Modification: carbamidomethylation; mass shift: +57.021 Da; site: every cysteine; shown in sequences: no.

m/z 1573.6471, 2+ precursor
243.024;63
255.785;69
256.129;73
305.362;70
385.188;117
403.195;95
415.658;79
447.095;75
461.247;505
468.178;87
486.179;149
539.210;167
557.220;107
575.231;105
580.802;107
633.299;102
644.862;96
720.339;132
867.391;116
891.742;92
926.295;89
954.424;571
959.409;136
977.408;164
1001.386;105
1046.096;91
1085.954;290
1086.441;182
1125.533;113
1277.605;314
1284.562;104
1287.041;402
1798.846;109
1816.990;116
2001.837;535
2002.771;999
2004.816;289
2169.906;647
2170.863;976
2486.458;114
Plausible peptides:
- ADTDTAPASFPAPGCCENCGISFSGDGTQR: 0.90
Calculated monoisotopic mass: 3145.2812 Da; Precursor error: -0.5 ppm; Matched intensity: 36%; Bonds covered: 9 of 29; Protein's organism: Homo sapiens
Ion assignments: 2169.906 is y20; 954.424 is y9; 461.247 is y4; 977.408 is b10; 486.179 is b5-H2O; 959.409 is b10-H2O; 720.339 is y7; 867.391 is y8; 557.220 is b6-H2O; 575.231 is b6; 1001.386 is y18++; 1284.562 is y12; 633.299 is y6; 403.195 is internal-PASF; 256.129 is internal-PAS

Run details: organism=Homo sapiens. Sample details: strain: U2OS; treatment: hydroxyurea; time: 2 h; extract: His10-SUMO-2 conjugate purification (denaturing). Protein digestion was performed with trypsin. The method of fragmentation was HCD.